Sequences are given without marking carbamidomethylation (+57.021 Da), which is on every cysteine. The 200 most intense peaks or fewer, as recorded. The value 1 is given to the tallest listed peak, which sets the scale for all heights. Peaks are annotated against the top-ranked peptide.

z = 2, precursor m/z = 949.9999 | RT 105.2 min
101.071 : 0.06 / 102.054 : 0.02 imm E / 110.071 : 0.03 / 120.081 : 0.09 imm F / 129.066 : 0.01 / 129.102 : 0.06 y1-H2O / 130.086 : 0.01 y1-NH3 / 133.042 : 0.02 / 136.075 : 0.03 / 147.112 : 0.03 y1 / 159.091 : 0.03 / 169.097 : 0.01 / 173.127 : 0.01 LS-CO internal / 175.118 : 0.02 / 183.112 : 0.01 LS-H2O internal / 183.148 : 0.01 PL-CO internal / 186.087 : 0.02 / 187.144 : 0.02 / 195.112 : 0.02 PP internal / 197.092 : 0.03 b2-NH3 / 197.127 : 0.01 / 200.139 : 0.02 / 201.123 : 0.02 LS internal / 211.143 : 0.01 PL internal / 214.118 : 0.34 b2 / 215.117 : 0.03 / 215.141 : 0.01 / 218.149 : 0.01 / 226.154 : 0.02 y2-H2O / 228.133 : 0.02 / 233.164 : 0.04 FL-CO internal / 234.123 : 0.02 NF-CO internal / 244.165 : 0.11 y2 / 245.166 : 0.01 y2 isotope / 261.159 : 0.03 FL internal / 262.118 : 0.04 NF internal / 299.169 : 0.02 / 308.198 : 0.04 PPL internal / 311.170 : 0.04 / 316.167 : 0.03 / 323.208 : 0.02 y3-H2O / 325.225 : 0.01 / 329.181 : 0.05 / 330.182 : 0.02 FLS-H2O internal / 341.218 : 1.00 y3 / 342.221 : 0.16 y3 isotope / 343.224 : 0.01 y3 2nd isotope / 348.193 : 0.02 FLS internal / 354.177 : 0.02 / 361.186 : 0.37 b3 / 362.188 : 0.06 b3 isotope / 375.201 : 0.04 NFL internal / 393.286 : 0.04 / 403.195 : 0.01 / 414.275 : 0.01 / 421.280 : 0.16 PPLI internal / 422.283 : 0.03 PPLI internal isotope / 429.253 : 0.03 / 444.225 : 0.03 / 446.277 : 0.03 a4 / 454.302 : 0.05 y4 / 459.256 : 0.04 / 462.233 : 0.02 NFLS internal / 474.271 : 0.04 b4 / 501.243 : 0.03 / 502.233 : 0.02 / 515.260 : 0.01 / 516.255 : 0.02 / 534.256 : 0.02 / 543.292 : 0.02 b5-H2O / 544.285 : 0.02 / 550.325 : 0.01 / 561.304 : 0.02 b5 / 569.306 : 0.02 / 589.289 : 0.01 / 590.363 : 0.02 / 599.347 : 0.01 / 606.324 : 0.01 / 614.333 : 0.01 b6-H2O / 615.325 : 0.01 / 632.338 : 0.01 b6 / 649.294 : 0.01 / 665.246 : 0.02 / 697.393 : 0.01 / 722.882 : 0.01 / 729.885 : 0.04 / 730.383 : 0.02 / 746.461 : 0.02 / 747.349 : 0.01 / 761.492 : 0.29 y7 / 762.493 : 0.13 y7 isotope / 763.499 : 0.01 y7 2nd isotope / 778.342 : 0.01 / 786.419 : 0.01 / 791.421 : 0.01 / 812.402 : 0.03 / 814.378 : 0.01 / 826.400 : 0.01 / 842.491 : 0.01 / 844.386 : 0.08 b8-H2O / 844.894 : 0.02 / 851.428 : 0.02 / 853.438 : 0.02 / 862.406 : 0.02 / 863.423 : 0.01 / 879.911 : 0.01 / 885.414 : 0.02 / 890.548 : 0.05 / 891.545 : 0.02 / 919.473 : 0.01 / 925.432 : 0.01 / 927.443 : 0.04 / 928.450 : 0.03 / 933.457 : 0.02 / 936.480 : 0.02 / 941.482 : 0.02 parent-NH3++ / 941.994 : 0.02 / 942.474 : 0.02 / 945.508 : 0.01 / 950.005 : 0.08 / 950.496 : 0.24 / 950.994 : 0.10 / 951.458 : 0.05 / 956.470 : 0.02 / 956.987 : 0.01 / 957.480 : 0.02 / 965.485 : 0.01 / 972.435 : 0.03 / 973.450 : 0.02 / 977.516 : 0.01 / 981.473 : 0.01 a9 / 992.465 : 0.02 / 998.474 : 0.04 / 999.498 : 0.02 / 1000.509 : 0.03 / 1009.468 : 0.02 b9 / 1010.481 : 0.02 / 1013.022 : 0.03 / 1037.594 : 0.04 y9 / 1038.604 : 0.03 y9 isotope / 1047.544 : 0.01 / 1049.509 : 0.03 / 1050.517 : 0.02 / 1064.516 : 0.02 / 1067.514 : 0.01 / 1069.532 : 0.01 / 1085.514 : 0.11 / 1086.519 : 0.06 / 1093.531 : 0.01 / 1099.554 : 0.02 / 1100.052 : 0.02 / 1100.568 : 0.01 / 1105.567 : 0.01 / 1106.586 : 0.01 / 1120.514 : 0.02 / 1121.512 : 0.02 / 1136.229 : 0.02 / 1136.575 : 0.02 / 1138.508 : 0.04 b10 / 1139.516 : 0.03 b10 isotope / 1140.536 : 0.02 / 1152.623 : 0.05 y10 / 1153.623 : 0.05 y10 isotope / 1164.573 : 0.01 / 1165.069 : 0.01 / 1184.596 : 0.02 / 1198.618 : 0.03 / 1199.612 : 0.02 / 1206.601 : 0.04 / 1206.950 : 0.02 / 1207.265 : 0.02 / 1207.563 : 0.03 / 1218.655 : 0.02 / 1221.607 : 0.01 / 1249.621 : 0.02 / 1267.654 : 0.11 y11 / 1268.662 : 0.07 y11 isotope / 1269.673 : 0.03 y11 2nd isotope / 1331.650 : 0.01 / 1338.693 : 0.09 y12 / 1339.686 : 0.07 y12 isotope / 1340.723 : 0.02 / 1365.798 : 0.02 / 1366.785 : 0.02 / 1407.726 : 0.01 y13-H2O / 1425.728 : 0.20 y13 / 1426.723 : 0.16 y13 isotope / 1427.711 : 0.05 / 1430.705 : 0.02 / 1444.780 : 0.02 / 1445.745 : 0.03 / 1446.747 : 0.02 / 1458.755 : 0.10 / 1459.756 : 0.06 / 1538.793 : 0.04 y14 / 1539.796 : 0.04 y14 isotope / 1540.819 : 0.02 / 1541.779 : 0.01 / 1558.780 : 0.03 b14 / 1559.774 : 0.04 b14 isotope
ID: VNFLSADDFEPPLIPPK (almost certain, 99%)
Formula: C90H135N19O26 | Theoretical neutral mass: 1897.9826 Da | Precursor mass error: +1.4 ppm | Explained intensity: 58% | Cleavages seen: 13 of 16 | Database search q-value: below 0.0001 | Neutral mass: 1897.985 Da | Order not shown by the fragments: V1-N2, P11-L13

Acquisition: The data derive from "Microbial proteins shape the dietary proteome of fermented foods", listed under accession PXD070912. The sample: material: tempeh; extract: SDS lysate, S-Trap tryptic peptides. Protease used: trypsin. The mass spectrometer used was Orbitrap Exploris 480, with HCD as the fragmentation method.